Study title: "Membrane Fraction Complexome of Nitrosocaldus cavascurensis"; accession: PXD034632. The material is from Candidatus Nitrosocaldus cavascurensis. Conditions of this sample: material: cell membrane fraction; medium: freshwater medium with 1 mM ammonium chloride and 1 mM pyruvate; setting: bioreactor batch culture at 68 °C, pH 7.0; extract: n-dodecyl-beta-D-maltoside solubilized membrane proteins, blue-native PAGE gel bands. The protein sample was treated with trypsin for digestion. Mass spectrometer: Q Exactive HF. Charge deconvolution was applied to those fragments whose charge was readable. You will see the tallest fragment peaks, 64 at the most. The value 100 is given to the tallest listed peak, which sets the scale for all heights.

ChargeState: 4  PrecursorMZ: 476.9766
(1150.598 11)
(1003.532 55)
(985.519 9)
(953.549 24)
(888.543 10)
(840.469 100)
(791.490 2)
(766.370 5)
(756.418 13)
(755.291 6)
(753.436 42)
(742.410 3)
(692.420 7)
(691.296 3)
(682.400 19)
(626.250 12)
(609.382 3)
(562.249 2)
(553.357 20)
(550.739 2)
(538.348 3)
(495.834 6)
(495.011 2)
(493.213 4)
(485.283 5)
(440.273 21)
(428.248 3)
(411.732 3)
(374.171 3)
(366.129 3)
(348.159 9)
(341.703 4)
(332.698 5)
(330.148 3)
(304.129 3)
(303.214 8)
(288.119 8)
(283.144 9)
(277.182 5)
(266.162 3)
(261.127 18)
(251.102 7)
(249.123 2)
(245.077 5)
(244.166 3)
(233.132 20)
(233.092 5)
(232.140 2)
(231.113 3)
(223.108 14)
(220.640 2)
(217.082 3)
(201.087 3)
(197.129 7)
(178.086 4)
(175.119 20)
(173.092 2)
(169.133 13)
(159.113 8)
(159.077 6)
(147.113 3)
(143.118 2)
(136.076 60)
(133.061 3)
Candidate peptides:
- M(+15.99)ISYDEFYSAELHKR - near certain
Chemical formula: C85H125N21O27S
Theoretical neutral mass: 1903.8774 Da
Error: -0.1 ppm
Intensity explained: 79%
Cleavages seen: 12 of 14
Protein's organism: Candidatus Nitrosocaldus
Labelled peaks:
(1150.598 11) y9
(1003.532 55) y8
(985.519 9) y8-H2O
(953.549 24) none
(888.543 10) none
(840.469 100) y7
(791.490 2) none
(766.370 5) none
(756.418 13) none
(755.291 6) b6
(753.436 42) y6
(742.410 3) none
(692.420 7) none
(691.296 3) b6-CH4SO
(682.400 19) y5
(626.250 12) b5
(609.382 3) none
(562.249 2) b5-CH4SO
(553.357 20) y4
(550.739 2) none
(538.348 3) none
(495.834 6) none
(495.011 2) none
(493.213 4) b4-H2O
(485.283 5) none
(440.273 21) y3
(428.248 3) none
(411.732 3) y7-H2O++
(374.171 3) none
(366.129 3) int SYD
(348.159 9) b3
(341.703 4) y5++
(332.698 5) y5-H2O++
(330.148 3) b3-H2O
(304.129 3) none
(303.214 8) y2
(288.119 8) int SAE
(283.144 9) none
(277.182 5) y4++
(266.162 3) int HK
(261.127 18) b2
(251.102 7) int SY
(249.123 2) none
(245.077 5) int DE
(244.166 3) none
(233.132 20) a2
(233.092 5) int SY-H2O
(232.140 2) none
(231.113 3) none
(223.108 14) int SY-CO
(220.640 2) y3++
(217.082 3) int DE-CO
(201.087 3) int AE
(197.129 7) b2-CH4SO
(178.086 4) none
(175.119 20) y1
(173.092 2) int AE-CO
(169.133 13) none
(159.113 8) none
(159.077 6) int SA
(147.113 3) none
(143.118 2) none
(136.076 60) imm. Y
(133.061 3) none